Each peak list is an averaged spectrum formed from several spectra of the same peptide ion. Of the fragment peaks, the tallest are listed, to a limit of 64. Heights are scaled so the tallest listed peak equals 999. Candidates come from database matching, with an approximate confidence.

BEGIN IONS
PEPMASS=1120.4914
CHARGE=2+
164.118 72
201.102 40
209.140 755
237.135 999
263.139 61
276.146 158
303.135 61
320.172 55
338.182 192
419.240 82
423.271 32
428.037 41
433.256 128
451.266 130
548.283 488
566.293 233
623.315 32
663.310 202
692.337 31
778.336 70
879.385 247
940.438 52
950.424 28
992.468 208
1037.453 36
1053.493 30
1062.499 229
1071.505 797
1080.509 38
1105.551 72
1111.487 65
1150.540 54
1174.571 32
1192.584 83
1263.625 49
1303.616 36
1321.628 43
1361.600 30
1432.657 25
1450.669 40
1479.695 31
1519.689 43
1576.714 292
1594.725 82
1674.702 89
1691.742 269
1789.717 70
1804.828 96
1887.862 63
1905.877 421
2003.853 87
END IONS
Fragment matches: 263.14 (y_2 +PF), 419.24 (y_3 +R), 548.28 (y_4 +E), 663.31 (y_5 +D), 778.34 (y_6 +D), 879.39 (y_7 +T), 992.47 (y_8 +I), 1105.55 (y_9 +I), 1192.58 (y_10 +S), 1321.63 (y_11 +E), 1450.67 (y_12 +E), 1674.70 (y_14 +GS[Phospho]), 1789.72 (y_15 +N[Deamidated]), 2003.85 (y_17 +TL), 237.14 (b_2 +HV), 338.18 (b_3 +T), 451.27 (b_4 +L), 566.29 (b_5 +N[Deamidated]), 623.32 (b_6 +G), 1361.60 (b_12), 1174.57 (y_10-H2O), 1303.62 (y_11-H2O), 1432.66 (y_12-H2O), 1519.69 (y_13-H3PO4), 1576.71 (y_14-H3PO4), 1691.74 (y_15-H3PO4), 1804.83 (y_16-H3PO4), 1905.88 (y_17-H3PO4), 320.17 (b_3-H2O), 433.26 (b_4-H2O), 692.34 (b_7-H3PO4), 950.42 (b_9-H3PO4), 1037.45 (b_10-H3PO4), 1150.54 (b_11-H3PO4), 1263.63 (b_12-H3PO4), 1479.70 (b_14-H3PO4), 1594.73 (b_15-H3PO4), 940.44 (b_17-H3PO4(2+)), 209.14 (a_2), 423.27 (a_4), 1071.51 (prec-H3PO4(2+)), 1111.49 (prec-H2O(2+))
Plausible peptides:
* HVTLN[Deamidated]GS[Phospho]EESIITDDERPF (99%)
Modifications: deamidation on N5 and phosphorylation on S7 | Chemical formula: C92H143N24O39P | Monoisotopic mass: 2238.9682 Da | Explained intensity: 90% | Cleavages seen: 16 of 18 | Order not fixed by the main ion series: H1-V2, P18-F19

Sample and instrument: The specimen is from Escherichia coli. The fragmentation method was HCD.